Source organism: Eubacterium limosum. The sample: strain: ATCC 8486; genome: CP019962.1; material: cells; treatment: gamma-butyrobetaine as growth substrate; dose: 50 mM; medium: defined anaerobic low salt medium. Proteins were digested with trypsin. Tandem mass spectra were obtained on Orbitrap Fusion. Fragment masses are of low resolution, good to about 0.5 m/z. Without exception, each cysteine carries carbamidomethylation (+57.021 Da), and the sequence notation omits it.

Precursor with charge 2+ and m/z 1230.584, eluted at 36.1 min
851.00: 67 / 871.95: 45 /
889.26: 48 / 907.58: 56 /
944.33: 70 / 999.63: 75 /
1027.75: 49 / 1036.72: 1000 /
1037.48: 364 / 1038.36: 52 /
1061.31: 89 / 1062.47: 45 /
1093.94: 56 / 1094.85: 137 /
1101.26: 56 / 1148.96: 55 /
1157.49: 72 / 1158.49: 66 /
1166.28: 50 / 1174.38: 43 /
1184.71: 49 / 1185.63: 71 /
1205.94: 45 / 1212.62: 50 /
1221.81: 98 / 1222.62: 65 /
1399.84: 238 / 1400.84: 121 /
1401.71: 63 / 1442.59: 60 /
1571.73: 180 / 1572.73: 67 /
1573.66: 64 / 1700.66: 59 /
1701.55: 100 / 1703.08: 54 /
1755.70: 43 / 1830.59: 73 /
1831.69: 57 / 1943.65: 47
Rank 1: ICDGQGEEGDIERLEELAEGIK (near certain)
PTMs: only the fixed ones
Elemental formula: C101H166N28O41S
Monoisotopic mass: 2459.1486 Da
Intensity explained: 59%
Bonds covered: 10 of 21
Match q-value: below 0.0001
From protein: NADH dehydrogenase (B2M23_11930, A0AAC9QUJ7)
Position in protein: 477-498
Precursor neutral mass: 2459.153 Da
Identified fragments:
y10+: 1157.49
y12+: 1399.84
y14+: 1571.73
y15+: 1700.66
y15++: 851.00
y19++: 1036.72
y20++: 1093.94
b8+: 889.26
b10+: 1061.31
b11+: 1174.38
b15+: 1701.55
b16+: 1830.59
b17+: 1943.65
b13-NH3+: 1442.59
b10+ isotope: 1062.47
y10+ isotope: 1158.49
y12+ isotope: 1400.84
b16+ isotope: 1831.69